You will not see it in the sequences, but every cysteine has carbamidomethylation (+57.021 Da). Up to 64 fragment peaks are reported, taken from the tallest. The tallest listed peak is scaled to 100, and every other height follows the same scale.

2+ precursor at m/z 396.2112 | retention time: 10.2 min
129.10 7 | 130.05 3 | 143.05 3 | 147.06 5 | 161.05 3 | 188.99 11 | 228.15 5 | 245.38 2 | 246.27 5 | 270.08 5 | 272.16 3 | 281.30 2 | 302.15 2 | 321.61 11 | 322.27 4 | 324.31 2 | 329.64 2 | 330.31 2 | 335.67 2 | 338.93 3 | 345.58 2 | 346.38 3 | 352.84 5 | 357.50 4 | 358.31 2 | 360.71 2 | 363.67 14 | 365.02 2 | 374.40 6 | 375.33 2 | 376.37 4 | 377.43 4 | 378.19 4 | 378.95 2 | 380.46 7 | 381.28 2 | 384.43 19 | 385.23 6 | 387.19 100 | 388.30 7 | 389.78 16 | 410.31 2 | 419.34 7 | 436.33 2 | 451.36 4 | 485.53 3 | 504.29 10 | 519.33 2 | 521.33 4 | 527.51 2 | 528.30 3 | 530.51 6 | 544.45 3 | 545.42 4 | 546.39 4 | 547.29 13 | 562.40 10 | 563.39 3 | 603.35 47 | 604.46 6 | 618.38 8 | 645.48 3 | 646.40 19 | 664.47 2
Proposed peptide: STVEEVK
ID confidence: 0.99
PTMs: none; Monoisotopic mass: 790.4072 Da; Precursor error: +0.8 ppm; Share of listed intensity explained: 42%; Cleavages seen: 4 of 6; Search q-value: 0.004; Cleavage: one end was not made by the enzyme
Interpreted peaks:
147.06  y1
161.05  a2
188.99  b2
246.27  y2
270.08  b3-H2O
387.19  prec-H2O^2+
504.29  y4
528.30  b5-H2O
603.35  y5
604.46  y5 M+1

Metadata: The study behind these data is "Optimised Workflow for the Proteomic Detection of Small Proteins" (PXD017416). Source species: Bacillus subtilis subsp. subtilis str. 168. Conditions of this sample: strain: 168 trp+; material: cells (intracellular proteins); extract: Lys-C digest; method: LTQ Orbitrap Elite, CID. Method used for fragmentation: CID. Fragment tolerance: 0.5 m/z.